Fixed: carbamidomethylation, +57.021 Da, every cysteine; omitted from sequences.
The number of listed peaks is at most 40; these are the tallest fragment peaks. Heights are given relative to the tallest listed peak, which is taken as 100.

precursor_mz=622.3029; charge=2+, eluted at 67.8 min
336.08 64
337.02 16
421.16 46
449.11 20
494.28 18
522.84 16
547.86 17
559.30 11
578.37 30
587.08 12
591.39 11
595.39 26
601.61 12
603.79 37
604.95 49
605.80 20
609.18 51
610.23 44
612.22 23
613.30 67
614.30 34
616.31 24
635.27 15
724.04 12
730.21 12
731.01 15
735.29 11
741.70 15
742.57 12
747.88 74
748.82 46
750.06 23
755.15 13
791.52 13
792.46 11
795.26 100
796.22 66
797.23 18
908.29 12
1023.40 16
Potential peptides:
1. YGDIWDFTVK, probability 0.50
2. YGDLWDFTVK, probability 0.50
Measured neutral mass: 1242.591 Da
Assigned peaks (first sequence): 795.26 = y6, 613.30 = precursor-H2O^2, 796.22 = y6+i, 336.08 = b3, 609.18 = y5, 449.11 = b4, 494.28 = y4, 1023.40 = y8, 635.27 = b5, 908.29 = y7

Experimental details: Peptides were produced with trypsin as the protease. Fragmentation mode: CID. Fragments were measured at unit resolution, so match them within 0.5 m/z.